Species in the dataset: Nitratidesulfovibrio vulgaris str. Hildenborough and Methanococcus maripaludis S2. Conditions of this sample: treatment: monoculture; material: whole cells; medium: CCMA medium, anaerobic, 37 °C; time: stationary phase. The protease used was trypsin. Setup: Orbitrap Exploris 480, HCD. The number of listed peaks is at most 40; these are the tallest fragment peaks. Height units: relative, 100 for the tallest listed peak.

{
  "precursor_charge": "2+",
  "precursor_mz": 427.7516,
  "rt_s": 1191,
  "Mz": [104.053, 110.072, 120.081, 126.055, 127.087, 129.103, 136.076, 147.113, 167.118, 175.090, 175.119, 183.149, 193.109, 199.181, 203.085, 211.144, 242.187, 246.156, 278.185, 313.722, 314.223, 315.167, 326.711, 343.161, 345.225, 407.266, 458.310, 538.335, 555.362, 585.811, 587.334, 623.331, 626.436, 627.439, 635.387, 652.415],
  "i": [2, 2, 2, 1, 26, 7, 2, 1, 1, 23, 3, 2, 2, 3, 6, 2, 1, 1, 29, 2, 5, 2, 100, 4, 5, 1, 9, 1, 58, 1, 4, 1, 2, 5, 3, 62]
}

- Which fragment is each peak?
  immonium M = 104.053, a2 = 175.090, y1 = 175.119, internal PL-CO = 183.149, b2 = 203.085, internal PL = 211.144, y2 = 246.156, y5++ = 278.185, y6++ = 326.711, y3 = 345.225, internal PPLV = 407.266, y4 = 458.310, y5-NH3 = 538.335, y5 = 555.362, y6-NH3 = 635.387, y6 = 652.415

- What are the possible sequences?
  AMPPLVAR, firm

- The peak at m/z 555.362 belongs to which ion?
  The ion at m/z 555.362 is y5, corresponding to the last 5 residues (PLVAR), charge 1+.

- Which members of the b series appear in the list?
  b2.

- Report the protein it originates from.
  Tungsten containing formylmethanofuran dehydrogenase, subunit A (fwdA, Q6LXU8, Methanococcus maripaludis), residues 116 to 123.